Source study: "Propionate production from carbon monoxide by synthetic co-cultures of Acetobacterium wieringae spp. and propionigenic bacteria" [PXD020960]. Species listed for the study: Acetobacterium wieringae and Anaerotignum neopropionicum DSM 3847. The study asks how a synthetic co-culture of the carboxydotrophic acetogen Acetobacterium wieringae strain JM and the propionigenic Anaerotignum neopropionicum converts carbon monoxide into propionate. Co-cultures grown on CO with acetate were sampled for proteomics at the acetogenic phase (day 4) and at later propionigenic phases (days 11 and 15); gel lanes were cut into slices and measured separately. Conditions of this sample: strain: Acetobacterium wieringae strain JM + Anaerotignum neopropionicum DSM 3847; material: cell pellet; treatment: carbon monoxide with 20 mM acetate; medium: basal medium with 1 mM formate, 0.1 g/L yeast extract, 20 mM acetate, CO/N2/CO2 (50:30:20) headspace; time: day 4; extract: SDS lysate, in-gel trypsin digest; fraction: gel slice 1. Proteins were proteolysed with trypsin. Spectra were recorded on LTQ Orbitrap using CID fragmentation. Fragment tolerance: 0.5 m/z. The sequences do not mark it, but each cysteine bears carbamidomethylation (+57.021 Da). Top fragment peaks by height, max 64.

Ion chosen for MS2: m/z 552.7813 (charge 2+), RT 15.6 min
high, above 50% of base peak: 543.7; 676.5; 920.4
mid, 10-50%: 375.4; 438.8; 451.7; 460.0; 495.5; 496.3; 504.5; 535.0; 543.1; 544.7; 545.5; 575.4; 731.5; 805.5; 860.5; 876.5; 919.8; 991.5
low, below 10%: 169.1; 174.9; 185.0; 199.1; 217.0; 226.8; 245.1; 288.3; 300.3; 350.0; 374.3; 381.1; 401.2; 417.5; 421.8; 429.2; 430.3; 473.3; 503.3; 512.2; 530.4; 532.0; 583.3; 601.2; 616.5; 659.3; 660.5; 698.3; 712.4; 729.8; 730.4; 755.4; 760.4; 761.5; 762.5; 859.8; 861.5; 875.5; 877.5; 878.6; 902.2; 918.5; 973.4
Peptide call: IADETAESLR
Match confidence: 0.99
Next best: none
PTMs: none
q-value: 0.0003
Neutral mass: 1103.548 Da
Stretches of unproven order: S8-R10
What each peak is: y3 (375.4), y4 (504.5), y5 (575.4), y6 (676.5), y7 (805.5), y8 (920.4), y9 (991.5), y9^2 (496.3), b3 (300.3), b4 (429.2), b5 (530.4), b7 (730.4), y6-NH3 (659.3), b6-H2O (583.3), b7-H2O (712.4), a4 (401.2), prec-H2O^2 (543.7)